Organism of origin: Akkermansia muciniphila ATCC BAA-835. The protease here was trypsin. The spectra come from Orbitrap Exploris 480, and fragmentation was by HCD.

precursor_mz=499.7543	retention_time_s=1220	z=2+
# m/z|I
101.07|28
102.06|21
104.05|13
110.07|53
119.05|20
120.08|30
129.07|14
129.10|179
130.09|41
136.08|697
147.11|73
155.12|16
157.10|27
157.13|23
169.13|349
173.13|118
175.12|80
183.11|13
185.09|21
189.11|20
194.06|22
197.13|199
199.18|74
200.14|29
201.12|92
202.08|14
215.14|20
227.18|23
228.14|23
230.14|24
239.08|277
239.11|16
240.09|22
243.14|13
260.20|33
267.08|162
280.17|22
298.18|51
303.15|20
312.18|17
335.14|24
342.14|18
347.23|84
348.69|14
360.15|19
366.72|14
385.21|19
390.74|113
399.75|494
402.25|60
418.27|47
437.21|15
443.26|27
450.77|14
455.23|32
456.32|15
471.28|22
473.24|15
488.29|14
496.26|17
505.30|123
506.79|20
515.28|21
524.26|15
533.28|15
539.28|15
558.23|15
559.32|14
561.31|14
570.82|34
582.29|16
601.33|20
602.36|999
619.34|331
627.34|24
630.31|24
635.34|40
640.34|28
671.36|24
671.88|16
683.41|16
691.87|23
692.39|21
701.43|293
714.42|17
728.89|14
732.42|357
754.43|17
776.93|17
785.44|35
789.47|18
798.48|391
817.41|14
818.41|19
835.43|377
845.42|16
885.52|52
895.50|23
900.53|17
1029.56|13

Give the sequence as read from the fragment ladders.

Precursor m/z = 499.7543, charge = 2+, neutral mass = 997.494 Da.

Here is the y series, read from the C-terminus and starting from water plus a proton (19.018):
y1 147.11: +128.09 = K
y2 260.20: +113.09 = L/I
y3 347.23: +87.03 = S
y4 418.27: +71.04 = A
y5 505.30: +87.03 = S
y6 619.34: +114.04 = N
y7 732.42: +113.08 = L/I
y8 835.43: +103.01 = C
Taking the last y ion from MH+ leaves 163.07 = Y

Result: YCINSASLK, 997.490 Da (calculated). Caveat: nothing in these steps tells L from I.

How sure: very high, 99%
Fragment annotation: 129.10: y1-H2O, 130.09: y1-NH3, 136.08: imm. Y, 147.11: y1, 201.12: y4-NH3++, 239.08: a2, 260.20: y2, 267.08: b2, 347.23: y3, 360.15: int NSAS, 366.72: y7++, 418.27: y4, 505.30: y5, 601.33: y6-H2O, 619.34: y6, 714.42: y7-H2O, 732.42: y7, 818.41: y8-NH3, 835.43: y8